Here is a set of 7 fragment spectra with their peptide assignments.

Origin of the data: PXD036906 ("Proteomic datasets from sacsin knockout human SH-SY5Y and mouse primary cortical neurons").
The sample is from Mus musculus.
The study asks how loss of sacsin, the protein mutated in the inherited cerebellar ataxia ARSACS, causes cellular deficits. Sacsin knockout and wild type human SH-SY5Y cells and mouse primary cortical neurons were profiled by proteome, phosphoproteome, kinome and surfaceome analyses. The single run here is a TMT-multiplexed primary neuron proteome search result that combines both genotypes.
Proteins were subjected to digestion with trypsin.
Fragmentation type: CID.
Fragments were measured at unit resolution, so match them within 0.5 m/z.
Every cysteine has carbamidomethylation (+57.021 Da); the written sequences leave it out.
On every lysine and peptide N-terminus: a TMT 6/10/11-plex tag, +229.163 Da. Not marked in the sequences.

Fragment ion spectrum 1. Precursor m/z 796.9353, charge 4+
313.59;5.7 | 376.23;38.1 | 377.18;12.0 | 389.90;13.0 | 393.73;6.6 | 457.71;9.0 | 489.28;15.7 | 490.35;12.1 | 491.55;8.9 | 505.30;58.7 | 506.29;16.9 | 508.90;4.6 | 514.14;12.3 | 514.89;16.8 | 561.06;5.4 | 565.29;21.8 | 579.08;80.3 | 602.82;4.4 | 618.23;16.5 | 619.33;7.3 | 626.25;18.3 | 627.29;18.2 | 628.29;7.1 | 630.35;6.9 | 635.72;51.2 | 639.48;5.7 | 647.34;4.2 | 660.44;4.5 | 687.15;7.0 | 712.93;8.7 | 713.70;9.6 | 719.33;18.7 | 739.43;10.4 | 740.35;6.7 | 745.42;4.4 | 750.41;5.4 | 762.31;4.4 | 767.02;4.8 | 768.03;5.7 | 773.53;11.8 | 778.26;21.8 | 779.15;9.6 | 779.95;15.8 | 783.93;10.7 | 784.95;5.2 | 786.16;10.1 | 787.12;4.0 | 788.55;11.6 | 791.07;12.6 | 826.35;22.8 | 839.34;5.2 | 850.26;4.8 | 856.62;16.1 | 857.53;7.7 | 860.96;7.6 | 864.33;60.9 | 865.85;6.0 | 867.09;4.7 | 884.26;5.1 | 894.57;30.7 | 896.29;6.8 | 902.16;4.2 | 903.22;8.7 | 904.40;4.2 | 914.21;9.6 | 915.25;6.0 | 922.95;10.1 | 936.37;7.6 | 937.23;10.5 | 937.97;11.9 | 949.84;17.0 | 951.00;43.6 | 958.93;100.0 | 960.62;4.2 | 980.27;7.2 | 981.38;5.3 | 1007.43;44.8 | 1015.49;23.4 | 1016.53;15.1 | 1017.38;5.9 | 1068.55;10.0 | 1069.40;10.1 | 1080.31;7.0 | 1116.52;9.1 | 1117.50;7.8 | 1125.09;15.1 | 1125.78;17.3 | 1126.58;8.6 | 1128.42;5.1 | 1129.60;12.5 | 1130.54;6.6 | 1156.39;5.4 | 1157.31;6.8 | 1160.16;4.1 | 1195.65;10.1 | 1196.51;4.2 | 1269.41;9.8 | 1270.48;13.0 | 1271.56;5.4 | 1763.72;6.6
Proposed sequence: QDDVVQLELPVTEAQQLLSACIEK
Confidence: probable
Assigned peaks:
mz,ion
376.23,y1
377.18,y1 isotope
389.90,y4++
457.71,b6++
505.30,y2
506.29,y2 isotope
579.08,b8++
618.23,y3
619.33,y3 isotope
687.15,b4
745.42,y11++
778.26,y4
779.15,y4 isotope
783.93,b12++
786.16,b5
787.12,b5 isotope
839.34,b13-H2O++
896.29,b6-H2O
914.21,b6
915.25,b6 isotope
936.37,y6
958.93,y15++
1015.49,y16++
1068.55,b17++
1125.09,b18++
1156.39,b8
1269.41,b9

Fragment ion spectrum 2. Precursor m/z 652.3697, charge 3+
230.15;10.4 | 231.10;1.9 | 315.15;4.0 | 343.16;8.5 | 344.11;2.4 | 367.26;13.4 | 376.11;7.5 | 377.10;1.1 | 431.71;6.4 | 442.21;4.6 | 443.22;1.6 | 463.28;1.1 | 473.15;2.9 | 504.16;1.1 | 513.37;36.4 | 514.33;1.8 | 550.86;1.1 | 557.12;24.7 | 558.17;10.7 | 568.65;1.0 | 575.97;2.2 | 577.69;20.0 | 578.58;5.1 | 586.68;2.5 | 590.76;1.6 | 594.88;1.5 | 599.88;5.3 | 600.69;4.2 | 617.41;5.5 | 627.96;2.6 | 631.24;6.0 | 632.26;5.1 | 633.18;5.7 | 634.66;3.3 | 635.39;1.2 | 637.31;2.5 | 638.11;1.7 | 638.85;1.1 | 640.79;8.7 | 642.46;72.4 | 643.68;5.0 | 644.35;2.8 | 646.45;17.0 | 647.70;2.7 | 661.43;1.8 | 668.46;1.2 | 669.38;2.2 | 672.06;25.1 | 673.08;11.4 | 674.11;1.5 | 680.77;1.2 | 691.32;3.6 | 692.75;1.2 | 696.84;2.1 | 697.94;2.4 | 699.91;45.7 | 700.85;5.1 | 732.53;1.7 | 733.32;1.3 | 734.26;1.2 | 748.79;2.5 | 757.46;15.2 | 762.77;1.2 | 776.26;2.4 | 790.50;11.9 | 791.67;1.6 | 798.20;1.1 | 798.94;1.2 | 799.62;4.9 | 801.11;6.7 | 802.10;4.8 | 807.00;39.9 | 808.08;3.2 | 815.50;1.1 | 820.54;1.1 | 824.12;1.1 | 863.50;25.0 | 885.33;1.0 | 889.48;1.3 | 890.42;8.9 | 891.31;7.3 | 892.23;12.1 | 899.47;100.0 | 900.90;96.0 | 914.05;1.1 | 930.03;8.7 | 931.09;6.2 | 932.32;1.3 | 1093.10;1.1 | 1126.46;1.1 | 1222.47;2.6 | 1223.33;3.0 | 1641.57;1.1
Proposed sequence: IVDDEEYEKK
Confidence: secure
Assigned peaks:
mz,ion
315.15,a1
343.16,b1
367.26,y2++
376.11,y1
377.10,y1 isotope
431.71,y3++
442.21,b2
443.22,b2 isotope
513.37,y4++
557.12,b3
558.17,b3 isotope
577.69,y5++
633.18,y6-H2O++
642.46,y6++
646.45,precursor-H2O+++
672.06,b4
673.08,b4 isotope
699.91,y7++
757.46,y8++
790.50,b9++
801.11,b5
807.00,y9++
930.03,b6
931.09,b6 isotope
1222.47,b8

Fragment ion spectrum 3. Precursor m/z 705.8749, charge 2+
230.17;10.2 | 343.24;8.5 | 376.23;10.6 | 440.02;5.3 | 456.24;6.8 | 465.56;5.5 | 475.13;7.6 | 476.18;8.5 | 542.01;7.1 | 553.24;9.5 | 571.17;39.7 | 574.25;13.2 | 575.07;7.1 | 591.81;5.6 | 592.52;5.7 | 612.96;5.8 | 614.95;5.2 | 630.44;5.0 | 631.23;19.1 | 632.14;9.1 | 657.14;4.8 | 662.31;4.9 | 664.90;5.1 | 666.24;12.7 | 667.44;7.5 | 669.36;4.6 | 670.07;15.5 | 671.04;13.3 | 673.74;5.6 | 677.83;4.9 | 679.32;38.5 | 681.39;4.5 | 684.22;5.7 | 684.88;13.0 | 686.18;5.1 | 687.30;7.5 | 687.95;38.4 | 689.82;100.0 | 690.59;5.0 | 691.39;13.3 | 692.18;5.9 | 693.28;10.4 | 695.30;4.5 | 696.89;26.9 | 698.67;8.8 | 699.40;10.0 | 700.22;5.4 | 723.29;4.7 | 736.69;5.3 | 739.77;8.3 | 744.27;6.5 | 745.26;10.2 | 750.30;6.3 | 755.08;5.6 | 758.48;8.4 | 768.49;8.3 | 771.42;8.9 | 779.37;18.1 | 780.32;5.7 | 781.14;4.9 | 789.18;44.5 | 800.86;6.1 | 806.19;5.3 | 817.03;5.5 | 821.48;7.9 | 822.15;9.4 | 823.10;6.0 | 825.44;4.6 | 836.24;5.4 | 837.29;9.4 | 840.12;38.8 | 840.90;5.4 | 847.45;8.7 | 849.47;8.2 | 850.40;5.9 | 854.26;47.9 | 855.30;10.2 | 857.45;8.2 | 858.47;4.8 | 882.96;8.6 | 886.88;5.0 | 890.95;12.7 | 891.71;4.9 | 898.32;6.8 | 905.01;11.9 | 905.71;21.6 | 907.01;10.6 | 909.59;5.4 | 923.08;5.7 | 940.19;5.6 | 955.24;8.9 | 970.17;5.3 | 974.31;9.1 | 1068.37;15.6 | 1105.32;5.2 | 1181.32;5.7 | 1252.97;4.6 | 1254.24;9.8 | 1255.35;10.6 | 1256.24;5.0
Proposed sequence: LIDQFQMMR
Confidence: probable
Assigned peaks:
mz,ion
343.24,b1
456.24,b2
553.24,b3-H2O
571.17,b3
681.39,b4-H2O
696.89,precursor-H2O++
699.40,b4
700.22,b4 isotope
840.12,y6
955.24,y7
974.31,b6
1068.37,y8
1105.32,b7

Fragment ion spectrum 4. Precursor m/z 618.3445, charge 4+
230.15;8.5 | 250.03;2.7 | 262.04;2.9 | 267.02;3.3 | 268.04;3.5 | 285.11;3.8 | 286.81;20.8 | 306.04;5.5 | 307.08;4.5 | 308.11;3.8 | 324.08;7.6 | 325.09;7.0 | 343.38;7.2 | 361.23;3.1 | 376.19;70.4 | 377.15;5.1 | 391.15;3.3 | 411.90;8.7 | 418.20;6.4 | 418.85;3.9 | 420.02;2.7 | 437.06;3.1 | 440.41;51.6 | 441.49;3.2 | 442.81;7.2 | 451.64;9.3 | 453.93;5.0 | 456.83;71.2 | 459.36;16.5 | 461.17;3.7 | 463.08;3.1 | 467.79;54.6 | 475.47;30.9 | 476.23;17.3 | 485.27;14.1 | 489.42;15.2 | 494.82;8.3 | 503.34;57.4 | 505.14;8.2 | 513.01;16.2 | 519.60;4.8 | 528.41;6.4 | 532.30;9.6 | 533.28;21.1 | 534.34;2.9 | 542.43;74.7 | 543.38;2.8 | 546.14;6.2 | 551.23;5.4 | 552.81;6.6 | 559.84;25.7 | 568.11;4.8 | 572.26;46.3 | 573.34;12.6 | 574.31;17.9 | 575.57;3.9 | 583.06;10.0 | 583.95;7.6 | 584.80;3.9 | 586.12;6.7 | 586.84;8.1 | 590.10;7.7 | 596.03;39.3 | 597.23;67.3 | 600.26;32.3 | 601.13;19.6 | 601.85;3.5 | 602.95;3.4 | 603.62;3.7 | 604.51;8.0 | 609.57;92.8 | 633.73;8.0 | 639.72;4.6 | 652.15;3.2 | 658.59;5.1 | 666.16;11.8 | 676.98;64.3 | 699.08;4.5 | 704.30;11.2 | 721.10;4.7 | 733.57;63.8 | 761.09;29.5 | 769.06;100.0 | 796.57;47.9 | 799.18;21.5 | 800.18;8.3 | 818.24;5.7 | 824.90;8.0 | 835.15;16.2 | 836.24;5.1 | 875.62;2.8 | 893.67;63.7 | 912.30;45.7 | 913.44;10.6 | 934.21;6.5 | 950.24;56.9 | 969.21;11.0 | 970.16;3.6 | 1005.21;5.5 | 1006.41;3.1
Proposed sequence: ESGAFNVALCELAGHLPVK
Confidence: secure
Assigned peaks:
mz,ion
286.81,y3++
376.19,y1
377.15,y1 isotope
411.90,y5++
440.41,y6++
451.64,y10+++
475.47,y2
485.27,b3-H2O
489.42,y11+++
503.34,b3
513.01,y12+++
532.30,y8++
559.84,b9++
572.26,y3
573.34,y3 isotope
574.31,b4
597.23,y9++
676.98,y10++
704.30,b11++
733.57,y11++
761.09,b12++
769.06,y12++
796.57,b13++
835.15,b6
836.24,b6 isotope
875.62,y14++
893.67,b15++
950.24,b16++ or y7

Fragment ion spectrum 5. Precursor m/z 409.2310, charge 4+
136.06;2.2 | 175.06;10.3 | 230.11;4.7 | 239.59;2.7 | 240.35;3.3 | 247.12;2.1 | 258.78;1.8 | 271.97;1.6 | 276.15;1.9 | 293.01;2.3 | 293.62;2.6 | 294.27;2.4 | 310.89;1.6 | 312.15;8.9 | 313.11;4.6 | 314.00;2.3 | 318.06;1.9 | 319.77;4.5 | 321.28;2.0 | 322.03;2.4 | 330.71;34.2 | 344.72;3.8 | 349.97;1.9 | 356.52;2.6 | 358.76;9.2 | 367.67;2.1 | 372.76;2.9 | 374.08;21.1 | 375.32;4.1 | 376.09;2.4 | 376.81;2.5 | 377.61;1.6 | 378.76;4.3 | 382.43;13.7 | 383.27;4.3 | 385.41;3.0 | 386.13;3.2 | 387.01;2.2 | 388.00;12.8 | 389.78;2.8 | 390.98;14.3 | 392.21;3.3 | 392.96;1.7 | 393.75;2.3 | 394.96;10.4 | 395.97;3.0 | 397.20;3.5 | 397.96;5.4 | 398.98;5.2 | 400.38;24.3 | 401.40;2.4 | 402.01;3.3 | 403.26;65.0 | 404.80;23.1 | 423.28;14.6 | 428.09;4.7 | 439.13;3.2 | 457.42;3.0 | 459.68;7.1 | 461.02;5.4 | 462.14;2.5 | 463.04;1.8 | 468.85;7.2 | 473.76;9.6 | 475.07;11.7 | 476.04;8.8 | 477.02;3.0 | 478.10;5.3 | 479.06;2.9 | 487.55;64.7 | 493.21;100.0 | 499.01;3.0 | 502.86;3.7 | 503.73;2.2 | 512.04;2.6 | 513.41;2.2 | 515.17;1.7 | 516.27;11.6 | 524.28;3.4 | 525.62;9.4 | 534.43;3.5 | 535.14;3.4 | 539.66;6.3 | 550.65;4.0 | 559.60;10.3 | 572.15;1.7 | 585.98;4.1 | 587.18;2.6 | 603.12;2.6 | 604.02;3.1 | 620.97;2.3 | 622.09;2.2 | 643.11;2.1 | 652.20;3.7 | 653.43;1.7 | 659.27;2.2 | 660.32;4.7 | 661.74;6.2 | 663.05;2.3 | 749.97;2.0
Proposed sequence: KEEEGSANRR
Confidence: secure
Assigned peaks:
mz,ion
175.06,y1
330.71,y6++
358.76,b2++
404.80,precursor-H2O++++
423.28,b3++
487.55,b9+++
516.27,y4
559.60,b6++ or a1
660.32,y6

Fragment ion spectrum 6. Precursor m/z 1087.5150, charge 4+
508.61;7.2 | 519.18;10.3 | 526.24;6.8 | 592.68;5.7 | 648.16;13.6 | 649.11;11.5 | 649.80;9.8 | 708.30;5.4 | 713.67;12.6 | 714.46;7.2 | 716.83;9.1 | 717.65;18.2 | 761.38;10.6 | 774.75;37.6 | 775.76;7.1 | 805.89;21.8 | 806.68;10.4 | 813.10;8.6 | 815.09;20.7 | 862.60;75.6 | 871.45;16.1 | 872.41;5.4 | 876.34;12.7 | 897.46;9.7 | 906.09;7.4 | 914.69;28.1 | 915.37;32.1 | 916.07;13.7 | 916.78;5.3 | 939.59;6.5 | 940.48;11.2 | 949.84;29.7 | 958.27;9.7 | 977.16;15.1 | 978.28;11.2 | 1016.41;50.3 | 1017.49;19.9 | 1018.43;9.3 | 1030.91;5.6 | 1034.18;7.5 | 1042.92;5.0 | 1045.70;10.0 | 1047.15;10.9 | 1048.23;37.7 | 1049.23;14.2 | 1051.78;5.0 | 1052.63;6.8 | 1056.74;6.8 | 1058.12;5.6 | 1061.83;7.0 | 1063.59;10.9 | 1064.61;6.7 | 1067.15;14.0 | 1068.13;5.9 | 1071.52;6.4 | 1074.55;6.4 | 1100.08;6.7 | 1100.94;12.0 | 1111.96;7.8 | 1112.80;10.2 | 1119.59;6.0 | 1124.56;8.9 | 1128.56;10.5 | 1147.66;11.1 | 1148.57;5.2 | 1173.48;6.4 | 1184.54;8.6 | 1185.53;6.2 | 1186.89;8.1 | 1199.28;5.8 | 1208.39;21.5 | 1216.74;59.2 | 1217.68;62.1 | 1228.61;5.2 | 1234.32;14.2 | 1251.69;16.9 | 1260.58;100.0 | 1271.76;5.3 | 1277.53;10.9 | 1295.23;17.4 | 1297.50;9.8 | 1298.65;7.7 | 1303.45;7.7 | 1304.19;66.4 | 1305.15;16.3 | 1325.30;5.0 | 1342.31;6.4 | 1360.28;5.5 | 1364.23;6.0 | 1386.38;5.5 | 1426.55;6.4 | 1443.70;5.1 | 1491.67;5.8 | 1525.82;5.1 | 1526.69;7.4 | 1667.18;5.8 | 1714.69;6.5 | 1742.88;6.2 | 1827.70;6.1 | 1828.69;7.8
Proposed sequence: IEENAETPALEDSLSSPLESQQQCWQVATDIENTER
Confidence: secure
Assigned peaks:
mz,ion
519.18,y4
648.16,y5
761.38,y6
871.45,b14++
876.34,y7
915.37,b6
977.16,y8
978.28,y8 isotope
1016.41,b7
1017.49,b7 isotope
1047.15,y17++
1048.23,y9
1049.23,y9 isotope
1063.59,b18++
1147.66,y10
1148.57,y10 isotope
1184.54,b9
1185.53,b9 isotope
1216.74,y20++
1297.50,b10
1298.65,b10 isotope
1303.45,y22++
1360.28,y23++
1426.55,b11
1525.82,y26++
1828.69,b15

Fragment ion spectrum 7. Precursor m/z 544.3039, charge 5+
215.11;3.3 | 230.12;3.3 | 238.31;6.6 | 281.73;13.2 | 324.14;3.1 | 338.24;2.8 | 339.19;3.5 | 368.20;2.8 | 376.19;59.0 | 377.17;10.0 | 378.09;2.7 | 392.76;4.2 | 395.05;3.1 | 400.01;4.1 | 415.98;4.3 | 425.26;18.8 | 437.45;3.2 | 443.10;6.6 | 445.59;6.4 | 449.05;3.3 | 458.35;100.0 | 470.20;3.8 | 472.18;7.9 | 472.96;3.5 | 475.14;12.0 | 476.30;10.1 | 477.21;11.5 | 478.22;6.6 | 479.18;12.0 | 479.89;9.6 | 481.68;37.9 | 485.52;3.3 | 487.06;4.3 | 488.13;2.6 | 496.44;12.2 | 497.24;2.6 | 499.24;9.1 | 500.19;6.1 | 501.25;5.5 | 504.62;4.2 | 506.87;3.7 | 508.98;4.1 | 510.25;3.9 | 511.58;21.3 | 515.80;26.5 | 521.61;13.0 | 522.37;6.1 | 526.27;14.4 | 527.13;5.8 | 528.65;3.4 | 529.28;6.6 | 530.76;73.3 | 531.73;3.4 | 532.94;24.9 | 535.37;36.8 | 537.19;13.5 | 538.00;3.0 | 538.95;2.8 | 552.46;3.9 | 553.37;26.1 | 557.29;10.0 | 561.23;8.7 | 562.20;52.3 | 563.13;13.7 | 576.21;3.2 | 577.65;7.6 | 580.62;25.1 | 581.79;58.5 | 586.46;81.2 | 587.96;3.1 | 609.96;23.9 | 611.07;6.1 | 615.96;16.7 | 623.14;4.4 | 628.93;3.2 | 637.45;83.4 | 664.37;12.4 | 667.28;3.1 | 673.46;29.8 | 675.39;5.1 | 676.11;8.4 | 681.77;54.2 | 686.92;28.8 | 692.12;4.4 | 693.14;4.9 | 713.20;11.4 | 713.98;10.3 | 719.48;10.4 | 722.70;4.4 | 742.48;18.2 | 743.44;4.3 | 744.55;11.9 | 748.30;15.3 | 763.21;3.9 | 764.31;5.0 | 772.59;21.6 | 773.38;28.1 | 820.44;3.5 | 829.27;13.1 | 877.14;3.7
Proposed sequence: HFDPFTEGIVDGIVANTLSVK
Confidence: secure
Assigned peaks:
mz,ion
281.73,y3++
339.19,a1
376.19,y1
377.17,y1 isotope
530.76,y8++
562.20,y3
563.13,y3 isotope
615.96,y10++
637.45,b9++
673.46,y11++
675.39,y4
686.92,b10++
744.55,b11++